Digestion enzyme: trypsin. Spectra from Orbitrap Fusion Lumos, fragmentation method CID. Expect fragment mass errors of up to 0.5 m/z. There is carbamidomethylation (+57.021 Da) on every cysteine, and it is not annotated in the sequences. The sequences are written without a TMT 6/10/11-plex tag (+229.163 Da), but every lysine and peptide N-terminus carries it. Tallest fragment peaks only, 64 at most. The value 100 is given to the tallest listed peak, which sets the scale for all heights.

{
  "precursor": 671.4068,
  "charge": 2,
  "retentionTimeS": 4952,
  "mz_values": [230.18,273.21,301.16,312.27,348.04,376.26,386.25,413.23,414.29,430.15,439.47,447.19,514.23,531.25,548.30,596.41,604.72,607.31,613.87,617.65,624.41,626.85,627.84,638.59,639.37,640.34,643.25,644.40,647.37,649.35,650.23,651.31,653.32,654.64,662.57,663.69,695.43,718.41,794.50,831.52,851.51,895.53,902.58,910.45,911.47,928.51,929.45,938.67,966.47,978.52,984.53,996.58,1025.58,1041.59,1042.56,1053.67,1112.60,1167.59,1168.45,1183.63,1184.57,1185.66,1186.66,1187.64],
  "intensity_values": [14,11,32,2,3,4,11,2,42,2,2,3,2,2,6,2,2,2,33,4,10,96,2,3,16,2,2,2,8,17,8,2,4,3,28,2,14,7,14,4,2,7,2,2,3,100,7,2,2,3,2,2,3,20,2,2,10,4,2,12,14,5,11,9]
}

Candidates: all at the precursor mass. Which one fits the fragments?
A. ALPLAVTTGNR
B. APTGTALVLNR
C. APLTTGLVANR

Option A. Match counts for b and y ions: 16 for A, 4 for B and 5 for C.

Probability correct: 99%
Peak annotations: 273.21 is a1; 301.16 is b1; 386.25 is a2; 414.29 is b2; 447.19 is y4; 531.25 is y5-NH3; 548.30 is y5; 624.41 is b4; 647.37 is y6; 662.57 is precursor-H2O 2+; 695.43 is b5; 718.41 is y7; 794.50 is b6; 831.52 is y8; 895.53 is b7; 910.45 is y9-H2O; 911.47 is y9-NH3; 928.51 is y9; 929.45 is y9 isotope; 978.52 is b8-H2O; 996.58 is b8; 1025.58 is a9; 1041.59 is y10; 1042.56 is y10 isotope; 1053.67 is b9; 1167.59 is b10; 1168.45 is b10 isotope